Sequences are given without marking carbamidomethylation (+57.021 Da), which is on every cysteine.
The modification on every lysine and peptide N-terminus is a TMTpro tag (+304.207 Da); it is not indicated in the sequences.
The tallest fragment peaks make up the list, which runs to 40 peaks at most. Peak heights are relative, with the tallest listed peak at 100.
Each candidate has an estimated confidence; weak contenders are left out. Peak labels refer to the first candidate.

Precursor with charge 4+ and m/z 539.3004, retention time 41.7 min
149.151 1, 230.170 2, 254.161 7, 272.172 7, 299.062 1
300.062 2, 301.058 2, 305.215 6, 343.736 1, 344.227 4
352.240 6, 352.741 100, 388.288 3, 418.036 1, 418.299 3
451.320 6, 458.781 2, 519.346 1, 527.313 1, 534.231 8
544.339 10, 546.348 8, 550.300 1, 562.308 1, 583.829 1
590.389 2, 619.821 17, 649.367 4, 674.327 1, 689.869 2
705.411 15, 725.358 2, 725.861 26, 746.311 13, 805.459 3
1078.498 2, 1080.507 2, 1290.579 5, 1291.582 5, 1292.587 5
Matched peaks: y(3)^2 352.741, b(10)^2 725.861, b(8)^2 619.821, b(4) 705.411, internal DFRD 534.231, internal PR 254.161, y(1) 451.320, tag ion 305.215, y(3)-NH3^2 344.227, b(1) 418.299, y(5)^2 458.781, b(3) 590.389, b(7)^2 562.308, b(2) 519.346
Putative peptide: LTADFRDDPDPRK
Chance of being right: 99%
Calculated mass: 2153.1726 Da
Mass error: -0.1 ppm
Backbone bonds with an ion: 8 of 12
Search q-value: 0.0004
Source protein: Aspartate aminotransferase, cytoplasmic (Got1, P05201)
Location: 21-33
Species: Mus musculus
Observed mass: 2153.172 Da
Order not shown by the fragments: F5-D7, P9-D10, P11-R12

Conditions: Material from Mus musculus was analysed. The sample: material: heart. The sample was digested using trypsin. Recorded with HCD fragmentation (instrument: Orbitrap Fusion Lumos).